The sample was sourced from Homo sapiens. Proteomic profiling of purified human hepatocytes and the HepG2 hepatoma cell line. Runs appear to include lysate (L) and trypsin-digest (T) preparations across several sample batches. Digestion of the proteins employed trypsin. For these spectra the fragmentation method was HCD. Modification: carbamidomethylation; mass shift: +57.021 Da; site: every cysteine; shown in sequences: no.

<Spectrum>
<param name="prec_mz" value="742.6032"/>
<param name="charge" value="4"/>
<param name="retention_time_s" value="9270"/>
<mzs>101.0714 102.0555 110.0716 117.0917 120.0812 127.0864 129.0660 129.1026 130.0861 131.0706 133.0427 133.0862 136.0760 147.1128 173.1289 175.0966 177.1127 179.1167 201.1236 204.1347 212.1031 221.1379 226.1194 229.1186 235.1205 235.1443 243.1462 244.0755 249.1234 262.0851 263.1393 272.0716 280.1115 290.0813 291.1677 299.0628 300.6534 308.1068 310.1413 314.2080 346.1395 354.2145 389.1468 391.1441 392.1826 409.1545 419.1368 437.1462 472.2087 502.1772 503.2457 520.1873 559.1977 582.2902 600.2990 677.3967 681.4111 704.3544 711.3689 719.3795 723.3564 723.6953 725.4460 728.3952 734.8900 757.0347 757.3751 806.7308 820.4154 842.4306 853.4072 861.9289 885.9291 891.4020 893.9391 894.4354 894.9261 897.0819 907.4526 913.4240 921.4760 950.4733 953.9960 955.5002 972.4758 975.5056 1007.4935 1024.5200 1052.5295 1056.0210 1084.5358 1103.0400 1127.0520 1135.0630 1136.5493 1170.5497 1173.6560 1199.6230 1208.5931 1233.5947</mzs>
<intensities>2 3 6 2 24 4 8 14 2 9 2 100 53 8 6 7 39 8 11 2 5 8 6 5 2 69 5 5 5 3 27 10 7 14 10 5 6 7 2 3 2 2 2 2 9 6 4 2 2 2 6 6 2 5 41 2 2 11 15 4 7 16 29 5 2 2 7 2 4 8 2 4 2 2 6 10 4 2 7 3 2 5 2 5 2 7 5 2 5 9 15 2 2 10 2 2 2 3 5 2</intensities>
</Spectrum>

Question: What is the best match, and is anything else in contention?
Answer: {"YVECFTGPNIM(ox)AMHTMLINKPPDSGK": "fairly confident", "YVECFTGPNIMAM(ox)HTMLINKPPDSGK": "doubtful"}
Too few site-determining ions to place the modification firmly.

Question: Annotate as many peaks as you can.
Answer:
- imm. E, 102.0555
- imm. H, 110.0716
- imm. F, 120.0812
- y1-H2O, 129.1026
- y1-NH3, 130.0861
- imm. C(cam), 133.0427
- imm. Y, 136.0760
- y1, 147.1128
- internal VE-CO, 201.1236
- y2, 204.1347
- internal PN, 212.1031
- internal VE, 229.1186
- a2, 235.1443
- internal NK, 243.1462
- internal FT, 249.1234
- internal EC-CO, 262.0851
- b2, 263.1393
- internal EC-H2O, 272.0716
- internal CF-CO, 280.1115
- internal EC, 290.0813
- y3, 291.1677
- y6^2+, 300.6534
- internal CF, 308.1068
- internal PPD, 310.1413
- internal VEC, 389.1468
- internal CFT-H2O, 391.1441
- b3, 392.1826
- internal CFT, 409.1545
- internal ECF-H2O, 419.1368
- internal ECF, 437.1462
- y5, 503.2457
- y6-H2O, 582.2902
- y6, 600.2990
- y19^3+, 704.3544
- y7-NH3, 711.3689
- y13^2+, 719.3795
- y20^3+, 723.3564
- y20^3+ 13C, 723.6953
- y7, 728.3952
- y21^3+, 757.0347
- y15^2+, 820.4154
- y8, 842.4306
- y16^2+, 893.9391
- y16^2+ 13C, 894.4354
- y17^2+, 950.4733
- y18-CH4SO^2+, 975.5056
- y18^2+, 1007.4935
- y19^2+, 1056.0210
- y20^2+, 1084.5358
- y21^2+, 1135.0630
- y22^2+, 1208.5931

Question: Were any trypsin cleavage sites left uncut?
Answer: None present.

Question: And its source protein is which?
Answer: Phytanoyl-CoA dioxygenase, peroxisomal (PHYH, O14832), residues 142 to 167.

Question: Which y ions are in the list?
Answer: y1, y2, y3, y5, y6, y7, y8, y13, y15, y16, y17, y18, y19, y20, y21 and y22.

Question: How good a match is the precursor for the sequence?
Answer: By calculation the m/z is 742.6022, which means an error of +1.3 ppm.